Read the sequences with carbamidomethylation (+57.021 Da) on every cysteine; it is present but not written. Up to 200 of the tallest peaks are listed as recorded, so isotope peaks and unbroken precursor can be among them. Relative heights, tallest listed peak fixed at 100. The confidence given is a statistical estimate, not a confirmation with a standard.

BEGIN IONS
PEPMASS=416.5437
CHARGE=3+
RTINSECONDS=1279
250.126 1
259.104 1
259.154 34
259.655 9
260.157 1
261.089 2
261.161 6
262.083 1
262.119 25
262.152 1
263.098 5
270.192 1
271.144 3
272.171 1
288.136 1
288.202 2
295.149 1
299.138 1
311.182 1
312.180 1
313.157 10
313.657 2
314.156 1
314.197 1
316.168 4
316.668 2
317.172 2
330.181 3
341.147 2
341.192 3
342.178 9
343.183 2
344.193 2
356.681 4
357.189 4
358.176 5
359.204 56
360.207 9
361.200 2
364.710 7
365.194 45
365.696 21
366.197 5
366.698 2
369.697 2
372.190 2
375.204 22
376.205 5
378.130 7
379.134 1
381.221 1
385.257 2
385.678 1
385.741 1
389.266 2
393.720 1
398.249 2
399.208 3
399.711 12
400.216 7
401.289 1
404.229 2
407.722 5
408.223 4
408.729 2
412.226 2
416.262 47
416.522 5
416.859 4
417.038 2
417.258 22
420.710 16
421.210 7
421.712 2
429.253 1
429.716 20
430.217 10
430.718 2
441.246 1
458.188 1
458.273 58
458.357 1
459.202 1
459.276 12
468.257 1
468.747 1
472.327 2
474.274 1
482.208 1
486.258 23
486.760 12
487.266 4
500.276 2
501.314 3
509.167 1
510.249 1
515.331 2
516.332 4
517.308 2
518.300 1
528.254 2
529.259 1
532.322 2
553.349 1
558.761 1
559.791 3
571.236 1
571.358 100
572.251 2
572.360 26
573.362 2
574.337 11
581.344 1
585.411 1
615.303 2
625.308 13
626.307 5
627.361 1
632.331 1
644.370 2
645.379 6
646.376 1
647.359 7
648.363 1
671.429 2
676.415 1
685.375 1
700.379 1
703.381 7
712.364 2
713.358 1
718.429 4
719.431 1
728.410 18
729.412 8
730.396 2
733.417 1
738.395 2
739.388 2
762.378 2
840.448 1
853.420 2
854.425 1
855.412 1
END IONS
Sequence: EFIEPDWRR (almost certain, 99%)
Modifications: none
Formula: C57H82N16O16
Calculated monoisotopic mass: 1246.6095 Da
Share of listed intensity explained: 25%
Backbone bonds with an ion: 6 of 8
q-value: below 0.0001
Protein's organism: Myxococcus xanthus
Precursor neutral mass: 1246.609 Da
Residues the ladder does not order: W7-R9
Fragment matches: 365.194 y_5(2+), 259.154 y_3(2+), 486.258 y_7(2+), 365.696 y_5(2+) iso1, 429.716 y_6(2+), 420.710 y_6-18(2+), 486.760 y_7(2+) iso1, 430.217 y_6(2+) iso1, 259.655 y_3(2+) iso1, 421.210 y_6-18(2+) iso1, 366.197 y_5(2+) iso2, 356.681 y_5-17(2+), 487.266 y_7(2+) iso2, 559.791 y_8(2+), 430.718 y_6(2+) iso2, 528.254 b_8-18(2+), 421.712 y_6-18(2+) iso2, 372.190 b_3-18, 615.303 y_4-17, 500.276 y_3-17, 366.698 y_5(2+) iso3, 260.157 y_3(2+) iso2, 314.197 y_2-17, 632.331 y_4
Likely co-fragmented peptide: NFLVPSR, 2+, precursor 416.74. Ions: 262.119 b_2, 262.152 y_2, 359.204 y_3, 375.204 b_3, 458.273 y_4, 474.274 b_4, 571.358 y_5, 718.429 y_6

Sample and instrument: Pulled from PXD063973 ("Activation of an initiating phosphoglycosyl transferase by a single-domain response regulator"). The sample was taken from Myxococcus xanthus DK 1622. Sample conditions: strain: DK1622 background; material: cells. Proteins were subjected to digestion with trypsin. The spectra come from Orbitrap Exploris 480, and fragmentation was by HCD.